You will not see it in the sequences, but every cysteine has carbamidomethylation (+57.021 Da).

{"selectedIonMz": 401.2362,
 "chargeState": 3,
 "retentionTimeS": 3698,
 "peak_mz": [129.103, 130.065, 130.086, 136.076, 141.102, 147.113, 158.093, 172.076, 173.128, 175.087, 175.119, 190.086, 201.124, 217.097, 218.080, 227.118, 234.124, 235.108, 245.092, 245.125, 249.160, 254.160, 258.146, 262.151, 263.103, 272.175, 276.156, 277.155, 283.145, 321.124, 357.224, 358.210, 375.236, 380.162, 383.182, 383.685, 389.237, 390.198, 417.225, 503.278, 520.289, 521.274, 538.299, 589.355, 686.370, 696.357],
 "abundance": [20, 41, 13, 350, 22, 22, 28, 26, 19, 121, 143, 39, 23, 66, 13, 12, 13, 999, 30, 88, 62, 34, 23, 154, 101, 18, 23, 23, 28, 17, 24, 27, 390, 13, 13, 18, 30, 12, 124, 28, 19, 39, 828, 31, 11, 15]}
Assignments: 147.113 is y1; 276.156 is y2; 389.237 is y3; 589.355 is y5; 254.160 is b2; 417.225 is b3; 129.103 is y1-H2O; 130.086 is y1-NH3; 258.146 is y2-H2O; 136.076 is imm. Y
Peptide call: RPYPVSIIEK (99%)
Modified residues: none; Formula: C56H92N14O15; Precursor mass error: +0.1 ppm; Explained intensity: 16%; Bonds covered: 6 of 9; Organism: Bombyx mori; Neutral mass: 1200.687 Da; Order taken from the database: R1-P2, P4-V5, S6-I7

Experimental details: The sample was taken from Bombyx mori. The sample: material: whole animal; time: egg, freshly laid (white); stage: egg. Proteolytic enzyme: trypsin. Acquired on Orbitrap Exploris 480 with HCD.